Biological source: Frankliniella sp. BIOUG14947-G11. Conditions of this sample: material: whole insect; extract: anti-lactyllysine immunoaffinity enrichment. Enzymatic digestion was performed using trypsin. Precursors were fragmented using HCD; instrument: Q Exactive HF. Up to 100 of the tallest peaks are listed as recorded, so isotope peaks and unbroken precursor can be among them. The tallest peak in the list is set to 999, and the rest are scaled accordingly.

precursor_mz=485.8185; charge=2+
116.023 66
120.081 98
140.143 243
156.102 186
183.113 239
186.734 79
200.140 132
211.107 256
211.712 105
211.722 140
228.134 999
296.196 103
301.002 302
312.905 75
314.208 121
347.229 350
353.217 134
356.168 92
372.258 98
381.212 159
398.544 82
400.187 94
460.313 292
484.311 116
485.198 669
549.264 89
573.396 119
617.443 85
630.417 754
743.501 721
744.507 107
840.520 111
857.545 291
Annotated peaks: 347.229 is y2+ +KK(lac), 460.313 is y3+ +L, 573.396 is y4+ +L, 630.417 is y5+ +G, 743.501 is y6+ +L, 372.258 is y6++, 857.545 is y7+ +N, 228.134 is b2+ +LN, 840.520 is y7-NH3+, 211.107 is b2-NH3+, 381.212 is b4-NH3+, 200.140 is a2+, 744.507 is y6+ 13C
Best candidate: LNLGLLKK(lac)
ID confidence: 0.60
Could also be: LNLGLLK(lac)K [0.25]
The doubt is over which residue is modified.
Neutral mass: 969.622 Da